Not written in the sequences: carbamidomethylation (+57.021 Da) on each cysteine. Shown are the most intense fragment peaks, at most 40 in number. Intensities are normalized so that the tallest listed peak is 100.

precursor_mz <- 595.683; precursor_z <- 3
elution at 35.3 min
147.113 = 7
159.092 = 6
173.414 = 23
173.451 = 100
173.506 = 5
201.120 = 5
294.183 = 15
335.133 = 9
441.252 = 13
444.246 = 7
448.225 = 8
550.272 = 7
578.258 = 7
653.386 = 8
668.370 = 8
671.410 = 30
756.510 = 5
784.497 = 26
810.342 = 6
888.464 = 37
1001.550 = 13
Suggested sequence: KIVTTAGLLGYNLFFK
Confidence: highly likely
Other contenders: -
Formula: C87H137N19O21; Matched intensity: 41%; Bond coverage: 6 of 15; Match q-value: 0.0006; Protein match: Heavy metal translocating P-type ATPase (HMPREF0397_1123, D5RD38); Order taken from the database: K1-G7, G10-L13
Annotated peaks:
147.113 y(1)
294.183 y(2)
441.252 y(3)
888.464 y(7)
1001.550 y(8)
671.410 b(7)
784.497 b(8)

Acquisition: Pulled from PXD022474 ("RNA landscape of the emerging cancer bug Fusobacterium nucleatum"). The sample analysed here came from Fusobacterium nucleatum subsp. nucleatum ATCC 23726. Sample details: strain: ATCC 23726. The peptides come from proteins digested with trypsin. MS2 spectra: HCD, acquired on Orbitrap Fusion.